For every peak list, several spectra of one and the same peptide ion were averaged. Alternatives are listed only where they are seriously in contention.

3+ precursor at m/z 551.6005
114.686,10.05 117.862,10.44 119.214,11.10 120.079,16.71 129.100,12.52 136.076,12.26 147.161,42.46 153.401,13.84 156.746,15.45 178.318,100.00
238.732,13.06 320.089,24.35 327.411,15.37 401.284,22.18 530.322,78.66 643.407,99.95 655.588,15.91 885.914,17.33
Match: GDM(ox)LSM(ox)EDVLEILR
Assignment confidence: 90%
Mods: oxidation on M3 and oxidation on M6 | Intensity explained: 42% | Bonds covered: 4 of 13 | Source protein: Septum site-determining protein MinD (minD, P0AEZ3) | Residues: 191-204 | Taxon: Escherichia coli
Peak annotations: {"320.089": "b(3)", "401.284": "y(3)", "530.322": "y(4)", "643.407": "y(5)"}

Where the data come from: Material from Escherichia coli was analysed. Fragmentation = HCD.